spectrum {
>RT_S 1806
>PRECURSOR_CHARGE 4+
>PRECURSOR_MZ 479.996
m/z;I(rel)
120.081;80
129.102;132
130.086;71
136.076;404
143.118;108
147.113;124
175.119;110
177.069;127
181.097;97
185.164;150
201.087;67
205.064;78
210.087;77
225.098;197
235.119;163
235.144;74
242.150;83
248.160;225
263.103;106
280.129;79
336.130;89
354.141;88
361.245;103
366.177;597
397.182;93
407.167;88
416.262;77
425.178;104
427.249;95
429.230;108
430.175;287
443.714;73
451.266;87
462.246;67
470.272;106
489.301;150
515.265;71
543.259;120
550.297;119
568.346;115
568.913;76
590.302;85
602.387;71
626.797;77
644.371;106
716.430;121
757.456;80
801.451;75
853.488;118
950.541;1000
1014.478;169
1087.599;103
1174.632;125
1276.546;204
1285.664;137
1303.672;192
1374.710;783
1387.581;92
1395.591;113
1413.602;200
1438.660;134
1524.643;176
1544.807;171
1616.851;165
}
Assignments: 147.11 -> y1 +K, 248.16 -> y2 +T, 361.25 -> y3 +I, 489.30 -> y4 +Q, 602.39 -> y5 +I, 716.43 -> y6 +N, 853.49 -> y7 +H, 427.25 -> y7^2+, 950.54 -> y8 +P, 1087.60 -> y9 +H, 1174.63 -> y10 +S, 1303.67 -> y11 +E, 1374.71 -> y12 +A, 1544.81 -> y14 +GL, 205.06 -> b2 +M(+15.99)G, 430.18 -> b5 +PAG, 543.26 -> b6 +L, 129.10 -> y1-H2O, 130.09 -> y1-NH3, 1285.66 -> y11-H2O, 366.18 -> b5-CH4SO, 550.30 -> b7-CH4SO, 177.07 -> a2, 515.27 -> a6, 201.09 -> internal AE, 225.10 -> internal SH, 235.12 -> internal HP, 242.15 -> internal IQ, 336.13 -> internal ESH-H2O, 354.14 -> internal ESH, 425.18 -> internal AESH, 462.25 -> internal PHNI, 590.30 -> internal PHNIQ
Assignment: M(+15.99)GPAGLAESHPHNIQITK (firm, 99%)
Modifications: oxidation on M1 | Molecular formula: C82H133N25O26S | Explained intensity: 62% | Bond coverage: 15 of 17 | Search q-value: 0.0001 | From protein: Inosine-5'-monophosphate dehydrogenase (guaB, P65169) | Location: 464-481 | Species: Staphylococcus aureus | Residues the ladder does not order: M1-G2, P3-A4

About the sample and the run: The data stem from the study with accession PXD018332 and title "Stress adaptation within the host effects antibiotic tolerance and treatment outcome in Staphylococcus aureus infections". The sample comes from Staphylococcus aureus. Conditions of this sample: extract: insoluble protein fraction, trypsin digest. The proteins had been digested by trypsin. Measured on Q Exactive.